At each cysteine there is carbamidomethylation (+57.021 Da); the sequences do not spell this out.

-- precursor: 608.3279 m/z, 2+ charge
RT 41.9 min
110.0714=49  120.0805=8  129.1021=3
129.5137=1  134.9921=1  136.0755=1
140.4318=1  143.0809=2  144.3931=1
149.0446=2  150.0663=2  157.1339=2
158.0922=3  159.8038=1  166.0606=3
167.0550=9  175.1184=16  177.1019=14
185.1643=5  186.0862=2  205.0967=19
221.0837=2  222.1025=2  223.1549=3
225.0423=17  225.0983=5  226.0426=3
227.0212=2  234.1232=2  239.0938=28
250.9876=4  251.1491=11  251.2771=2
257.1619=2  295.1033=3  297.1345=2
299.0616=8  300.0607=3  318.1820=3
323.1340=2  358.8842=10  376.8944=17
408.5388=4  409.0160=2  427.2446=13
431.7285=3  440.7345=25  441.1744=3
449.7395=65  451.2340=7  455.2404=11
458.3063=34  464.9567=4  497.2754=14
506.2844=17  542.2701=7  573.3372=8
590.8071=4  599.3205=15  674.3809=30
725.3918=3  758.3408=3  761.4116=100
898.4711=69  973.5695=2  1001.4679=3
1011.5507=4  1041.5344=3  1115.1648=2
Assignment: GFIHSTDLAVR (confident, 99%)
Modified residues: none; Monoisotopic mass: 1214.6408 Da; Bonds covered: 7 of 10; Protein match: Zinc finger protein 266 (ZNF266, Q14584); Protein positions: 192-202; Organism: Homo sapiens; Order not shown by the fragments: G1-F2, L8-V10
Peak annotations: y1 (175.1184) | y4 (458.3063) | y5 (573.3372) | y6 (674.3809) | y7 (761.4116) | y8 (898.4711) | y8(2+) (449.7395) | y9 (1011.5507) | y9(2+) (506.2844) | b2 (205.0967) | b3 (318.1820) | b4 (455.2404) | b5 (542.2701) | b7 (758.3408) | b10 (1041.5344) | y1-NH3 (158.0922) | y2-NH3 (257.1619) | y8-H2O(2+) (440.7345) | y9-H2O(2+) (497.2754) | a2 (177.1019) | a4 (427.2446) | precursor-H2O(2+) (599.3205) | int(IH-CO) (223.1549) | int(HS) (225.0983) | int(IH) (251.1491) | int(HSTD) (441.1744) | imm. H (110.0714) | imm. F (120.0805)

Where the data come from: Species: Homo sapiens. Digestion enzyme: trypsin. Fragmentation: HCD.